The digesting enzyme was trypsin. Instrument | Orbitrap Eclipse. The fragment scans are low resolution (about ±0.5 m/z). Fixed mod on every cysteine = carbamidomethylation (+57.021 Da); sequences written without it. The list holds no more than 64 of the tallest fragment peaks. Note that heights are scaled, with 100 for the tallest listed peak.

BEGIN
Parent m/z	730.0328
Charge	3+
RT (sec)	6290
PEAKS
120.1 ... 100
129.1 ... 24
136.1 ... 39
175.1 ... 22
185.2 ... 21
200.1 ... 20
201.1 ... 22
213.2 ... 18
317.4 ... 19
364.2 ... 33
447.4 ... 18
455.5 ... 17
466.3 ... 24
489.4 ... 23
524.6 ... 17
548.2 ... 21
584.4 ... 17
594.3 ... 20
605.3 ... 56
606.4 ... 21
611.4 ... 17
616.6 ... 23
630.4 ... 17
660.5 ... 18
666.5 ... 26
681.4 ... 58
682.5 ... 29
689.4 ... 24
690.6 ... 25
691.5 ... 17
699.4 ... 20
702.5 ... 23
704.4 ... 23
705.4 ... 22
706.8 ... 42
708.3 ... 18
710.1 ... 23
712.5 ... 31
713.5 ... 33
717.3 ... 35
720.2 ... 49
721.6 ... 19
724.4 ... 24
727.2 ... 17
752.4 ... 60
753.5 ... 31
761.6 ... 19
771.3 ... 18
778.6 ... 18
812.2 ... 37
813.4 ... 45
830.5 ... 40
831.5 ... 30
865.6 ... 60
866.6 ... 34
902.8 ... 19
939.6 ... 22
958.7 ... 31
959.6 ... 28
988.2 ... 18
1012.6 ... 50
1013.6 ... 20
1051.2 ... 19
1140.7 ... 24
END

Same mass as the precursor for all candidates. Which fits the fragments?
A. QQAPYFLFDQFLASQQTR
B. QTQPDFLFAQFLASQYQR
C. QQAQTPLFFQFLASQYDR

B. A count of matched b and y ions gives 3 for A, 12 for B and 2 for C.

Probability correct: 99%
Assigned peaks: 120.1 -> Imm-F, 136.1 -> Imm-Y, 175.1 -> y1, 213.2 -> b2-NH3, 466.3 -> y3, 594.3 -> y4, 681.4 -> y5, 682.5 -> y5 isotope, 689.4 -> a6, 699.4 -> b6-H2O, 710.1 -> b12-H2O 2+, 717.3 -> b6, 724.4 -> parent-H2O 3+, 752.4 -> y6, 753.5 -> y6 isotope, 813.4 -> b7-NH3, 830.5 -> b7, 865.6 -> y7, 866.6 -> y7 isotope, 1012.6 -> y8, 1013.6 -> y8 isotope, 1140.7 -> y9